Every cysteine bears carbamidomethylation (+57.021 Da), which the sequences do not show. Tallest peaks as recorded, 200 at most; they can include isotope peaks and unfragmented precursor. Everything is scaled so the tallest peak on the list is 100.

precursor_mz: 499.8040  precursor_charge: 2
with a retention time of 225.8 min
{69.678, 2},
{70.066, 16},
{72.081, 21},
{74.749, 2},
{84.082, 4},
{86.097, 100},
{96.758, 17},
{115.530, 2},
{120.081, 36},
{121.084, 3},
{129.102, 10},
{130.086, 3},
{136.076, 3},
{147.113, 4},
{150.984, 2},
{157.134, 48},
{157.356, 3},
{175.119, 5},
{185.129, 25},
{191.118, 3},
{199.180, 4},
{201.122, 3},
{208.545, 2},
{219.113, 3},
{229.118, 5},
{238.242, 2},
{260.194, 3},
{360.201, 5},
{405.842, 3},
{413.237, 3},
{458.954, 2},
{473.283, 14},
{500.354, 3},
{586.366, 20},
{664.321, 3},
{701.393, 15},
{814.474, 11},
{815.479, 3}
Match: AIIDILANR 0.99
PTMs: none | Chemical formula: C44H79N13O13 | Bonds covered: 6 of 8 | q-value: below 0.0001 | Protein match: Annexin (TRIADDRAFT_57118, B3S0N9) | Residues whose order the peaks leave open: A1-I2, A7-N8
Labelled peaks: 175.12 y1, 360.20 y3, 473.28 y4, 586.37 y5, 701.39 y6, 814.47 y7, 185.13 b2, 413.24 b4, 157.13 a2, 201.12 internal ID-CO, 229.12 internal ID, 86.10 immonium L/I, 815.48 y7 isotope

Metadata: Material from Trichoplax sp. H2 was analysed. Experimental condition: material: whole animals. Digested with trypsin. Data were collected with HCD fragmentation on Q Exactive.